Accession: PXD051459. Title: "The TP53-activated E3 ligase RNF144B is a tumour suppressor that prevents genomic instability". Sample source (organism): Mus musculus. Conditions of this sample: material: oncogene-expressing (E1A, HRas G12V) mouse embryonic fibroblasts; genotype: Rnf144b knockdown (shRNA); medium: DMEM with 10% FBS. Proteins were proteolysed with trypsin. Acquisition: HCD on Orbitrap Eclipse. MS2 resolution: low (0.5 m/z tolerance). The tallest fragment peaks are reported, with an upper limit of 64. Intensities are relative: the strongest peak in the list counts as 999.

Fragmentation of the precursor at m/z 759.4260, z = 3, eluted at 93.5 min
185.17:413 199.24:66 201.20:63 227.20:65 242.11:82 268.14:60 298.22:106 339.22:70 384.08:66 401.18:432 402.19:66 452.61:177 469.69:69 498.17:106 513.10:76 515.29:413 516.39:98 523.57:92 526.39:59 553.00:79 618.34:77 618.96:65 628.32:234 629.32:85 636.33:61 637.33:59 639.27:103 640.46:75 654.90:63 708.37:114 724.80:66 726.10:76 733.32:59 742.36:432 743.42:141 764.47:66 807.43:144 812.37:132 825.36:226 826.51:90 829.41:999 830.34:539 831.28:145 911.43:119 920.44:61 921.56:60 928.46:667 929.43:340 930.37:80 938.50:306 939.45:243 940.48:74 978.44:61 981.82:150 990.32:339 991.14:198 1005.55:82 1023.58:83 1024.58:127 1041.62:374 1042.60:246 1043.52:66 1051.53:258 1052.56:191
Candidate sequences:
- IAIPGLAGAGN[Deamidated]SVLLVSNLNPER (prob. 90%)
Matched intensity: 70%; Cleavages seen: 13 of 22; Protein match: Polypyrimidine tract-binding protein 1 (Ptbp1, P17225); Residues: 350-372
Explained peaks: 185.17 (b2); 201.20 (y3(2+)); 298.22 (b3); 401.18 (y3); 402.19 (y3 isotope); 498.17 (y4-17); 515.29 (y4); 516.39 (y4 isotope); 553.00 (b13-18(2+)); 628.32 (y5); 629.32 (y5 isotope); 636.33 (b7); 742.36 (y6); 743.42 (y6 isotope); 764.47 (b9); 812.37 (y7-17 or y16-17(2+)); 825.36 (b18(2+)); 829.41 (y7); 830.34 (y7 isotope); 911.43 (y8-17); 928.46 (y8); 929.43 (y8 isotope); 938.50 (b20(2+)); 990.32 (y20(2+)); 1005.55 (b12-18); 1023.58 (b12); 1024.58 (y9-17); 1041.62 (y9); 1042.60 (y9 isotope); 1051.53 (b22(2+))